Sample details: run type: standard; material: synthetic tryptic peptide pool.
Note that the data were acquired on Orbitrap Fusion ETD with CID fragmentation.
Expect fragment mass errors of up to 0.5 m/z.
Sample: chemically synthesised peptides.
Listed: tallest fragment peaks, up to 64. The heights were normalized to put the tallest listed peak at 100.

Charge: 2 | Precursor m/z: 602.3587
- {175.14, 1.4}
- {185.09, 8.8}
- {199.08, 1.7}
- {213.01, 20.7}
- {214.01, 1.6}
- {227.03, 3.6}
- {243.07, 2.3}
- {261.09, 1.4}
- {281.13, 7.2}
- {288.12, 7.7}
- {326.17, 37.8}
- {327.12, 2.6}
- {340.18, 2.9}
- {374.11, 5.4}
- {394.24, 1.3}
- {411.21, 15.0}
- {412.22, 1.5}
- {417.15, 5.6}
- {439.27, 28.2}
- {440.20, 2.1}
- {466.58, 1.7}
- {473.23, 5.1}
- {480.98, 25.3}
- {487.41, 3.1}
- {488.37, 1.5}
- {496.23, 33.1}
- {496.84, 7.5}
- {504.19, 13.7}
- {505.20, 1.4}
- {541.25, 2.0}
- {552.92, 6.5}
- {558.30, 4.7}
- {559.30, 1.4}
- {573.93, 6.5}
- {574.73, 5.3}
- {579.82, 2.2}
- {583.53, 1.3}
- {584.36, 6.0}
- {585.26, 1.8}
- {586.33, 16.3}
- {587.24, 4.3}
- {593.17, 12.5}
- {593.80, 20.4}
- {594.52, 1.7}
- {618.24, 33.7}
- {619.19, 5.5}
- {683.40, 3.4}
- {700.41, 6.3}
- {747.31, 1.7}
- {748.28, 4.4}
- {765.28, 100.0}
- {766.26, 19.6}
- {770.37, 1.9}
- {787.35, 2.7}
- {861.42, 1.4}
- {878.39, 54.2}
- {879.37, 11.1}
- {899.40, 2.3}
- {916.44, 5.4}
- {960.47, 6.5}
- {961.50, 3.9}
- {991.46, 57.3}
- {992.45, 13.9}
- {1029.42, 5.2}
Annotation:
288.12	y2
417.15	y3
504.19	y4
618.24	y5
765.28	y6
878.39	y7
991.46	y8
496.23	y8(2+)
552.92	y9(2+)
213.01	b2
326.17	b3
439.27	b4
586.33	b5
700.41	b6
787.35	b7
916.44	b8
1029.42	b9
747.31	y6-18
748.28	y6-17
683.40	b6-17
899.40	b8-17
185.09	a2
411.21	a4
558.30	a5
593.17	precursor-18(2+)
440.20	b4 13C
505.20	y4 13C
587.24	b5 13C
619.19	y5 13C
766.26	y6 13C
879.37	y7 13C
992.45	y8 13C
Best hit: VLLLFNSELR
Chance of being right: 0.99
Modified residues: none; Elemental formula: C56H94N14O15; Calculated monoisotopic mass: 1202.7023 Da; Precursor mass error: +0.4 ppm; Matched intensity: 80%; Bond coverage: 9 of 9; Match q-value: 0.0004; Residues whose order the peaks leave open: none